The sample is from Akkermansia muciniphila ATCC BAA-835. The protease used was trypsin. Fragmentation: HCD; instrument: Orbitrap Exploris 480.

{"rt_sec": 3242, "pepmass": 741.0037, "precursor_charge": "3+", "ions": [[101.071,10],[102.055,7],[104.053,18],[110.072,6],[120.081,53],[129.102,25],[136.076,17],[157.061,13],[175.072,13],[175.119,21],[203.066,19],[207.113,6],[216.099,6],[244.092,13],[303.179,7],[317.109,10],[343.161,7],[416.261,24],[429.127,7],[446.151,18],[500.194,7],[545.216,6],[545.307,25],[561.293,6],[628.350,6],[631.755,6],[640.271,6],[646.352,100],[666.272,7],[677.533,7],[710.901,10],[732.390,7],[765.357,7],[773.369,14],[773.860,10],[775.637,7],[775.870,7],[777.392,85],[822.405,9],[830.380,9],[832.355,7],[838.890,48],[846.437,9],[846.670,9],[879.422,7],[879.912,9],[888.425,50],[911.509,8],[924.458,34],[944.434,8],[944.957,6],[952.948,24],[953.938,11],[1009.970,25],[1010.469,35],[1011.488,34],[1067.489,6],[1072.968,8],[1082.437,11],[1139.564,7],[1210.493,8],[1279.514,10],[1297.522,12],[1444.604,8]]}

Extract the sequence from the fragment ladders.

With a charge of 3+, the precursor at m/z 741.0037 amounts to 2219.989 Da as a neutral molecule.

Reading from the C-terminal end, the y series starts at water plus a proton (19.018):
y1 175.119: +156.101 = R
y2 303.179: +128.060 = Q
y3 416.261: +113.082 = L/I
y4 545.307: +129.046 = E
y5 646.352: +101.045 = T
y6 777.392: +131.040 = M
y7 924.458: +147.066 = F
y8 1011.488: +87.030 = S
y9 1139.564: +128.076 = Q
Intact peptide (MH+) less the final y ion: 1081.43 = a stretch of undetermined residues

b series read N-terminus first; origin at a proton (1.007):
b2 203.066: +202.059 = a gap that may be A + M, or C + V, or D + S (this step gives no order)
b3 317.109: +114.043 = N
b4 446.151: +129.042 = E
b5 545.216: +99.065 = V
b7 832.355: +287.139 = a gap that may be M + R, or T + W (this step gives no order)
b9 1082.437: +250.082 = a gap that may be C + F, or S + Y (this step gives no order)
b10 1210.493: +128.056 = Q
b11 1297.522: +87.029 = S
b12 1444.604: +147.082 = F

So far the sequence reads <202.059>NEV<287.139><250.082>QSFMTELQR, with masses in place of the unread parts. L is written for L/I.

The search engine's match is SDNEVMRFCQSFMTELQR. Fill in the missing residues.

- SD: calculated 202.059, observed 202.059
- MR: calculated 287.142, observed 287.139
- FC: calculated 250.078, observed 250.082
Its calculated mass is 2219.976 Da, and the precursor gives 2219.989.

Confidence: almost certain, 99%
Marked peaks: 101.071 imm. Q; 102.055 imm. E; 104.053 imm. M; 120.081 imm. F; 175.072 a2+; 175.119 y1+; 203.066 b2+; 216.099 int(QS); 244.092 int(NE); 303.179 y2+; 317.109 b3+; 343.161 int(NEV); 416.261 y3+; 429.127 b4-NH3+; 446.151 b4+; 545.216 b5+; 545.307 y4+; 628.350 y5-H2O+; 640.271 b11-H2O++; 646.352 y5+; 773.369 y12++; 777.392 y6+; 830.380 y13-NH3++; 832.355 b7+; 838.890 y13++; 879.422 y14-H2O++; 879.912 y14-NH3++; 888.425 y14++; 924.458 y7+; 944.434 y15-NH3++; 952.948 y15++; 1009.970 y16++; 1010.469 y16++ isotope; 1011.488 y8+; 1067.489 y17++; 1082.437 b9+; 1139.564 y9+; 1210.493 b10+; 1279.514 b11-H2O+; 1297.522 b11+; 1444.604 b12+